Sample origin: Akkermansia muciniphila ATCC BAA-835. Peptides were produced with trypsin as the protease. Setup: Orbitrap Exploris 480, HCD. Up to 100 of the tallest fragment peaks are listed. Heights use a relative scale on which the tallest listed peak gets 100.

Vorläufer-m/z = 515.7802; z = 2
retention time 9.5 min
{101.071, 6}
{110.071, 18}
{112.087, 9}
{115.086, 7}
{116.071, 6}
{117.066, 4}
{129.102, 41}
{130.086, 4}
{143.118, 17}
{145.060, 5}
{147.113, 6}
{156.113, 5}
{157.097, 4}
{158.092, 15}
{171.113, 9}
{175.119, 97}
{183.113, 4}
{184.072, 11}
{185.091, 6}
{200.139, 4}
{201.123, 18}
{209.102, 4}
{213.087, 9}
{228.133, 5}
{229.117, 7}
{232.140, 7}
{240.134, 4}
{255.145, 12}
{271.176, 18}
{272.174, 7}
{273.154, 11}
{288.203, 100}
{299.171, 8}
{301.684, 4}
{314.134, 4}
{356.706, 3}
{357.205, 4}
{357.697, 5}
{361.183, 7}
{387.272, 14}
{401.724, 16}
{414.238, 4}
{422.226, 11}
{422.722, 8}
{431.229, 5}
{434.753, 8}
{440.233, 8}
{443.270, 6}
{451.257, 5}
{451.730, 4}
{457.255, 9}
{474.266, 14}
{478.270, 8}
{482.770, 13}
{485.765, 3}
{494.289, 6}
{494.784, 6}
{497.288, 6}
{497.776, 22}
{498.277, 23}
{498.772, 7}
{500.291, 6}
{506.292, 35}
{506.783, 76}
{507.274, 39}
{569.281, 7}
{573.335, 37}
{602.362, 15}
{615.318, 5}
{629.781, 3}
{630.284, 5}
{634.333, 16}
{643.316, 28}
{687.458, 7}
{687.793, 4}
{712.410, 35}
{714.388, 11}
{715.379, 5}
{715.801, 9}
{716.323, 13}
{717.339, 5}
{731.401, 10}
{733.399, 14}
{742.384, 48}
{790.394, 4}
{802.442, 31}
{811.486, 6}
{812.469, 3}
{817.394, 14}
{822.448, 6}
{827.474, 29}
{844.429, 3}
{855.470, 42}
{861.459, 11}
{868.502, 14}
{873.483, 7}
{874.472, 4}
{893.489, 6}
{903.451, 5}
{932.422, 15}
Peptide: EVAEKLEGR
Certainty: secure, 99%
Also possible: none close
Monoisotopic mass: 1029.5455 Da
Precursor error: +0.4 ppm
Intensity explained: 19%
Backbone bonds with an ion: 8 of 8
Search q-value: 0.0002
Organism: Akkermansia muciniphila
Neutral mass: 1029.546 Da
Ion assignments: 175.12 -> y1, 802.44 -> y7, 201.12 -> a2, 401.72 -> y7^2, 158.09 -> y1-17, 602.36 -> y5, 474.27 -> y4, 731.40 -> y6, 112.09 -> imm. R-17, 229.12 -> b2, 232.14 -> y2, 361.18 -> y3, 451.26 -> y8^2, 357.70 -> y6-17^2, 301.68 -> y5^2
Apparently also in the isolation window: GSGVRGEVIR (2+), giving 145.06 -> b2, 288.20 -> y2, 387.27 -> y3, 457.26 -> b5, 573.34 -> y5, 643.32 -> b7, 742.38 -> b8, 855.47 -> b9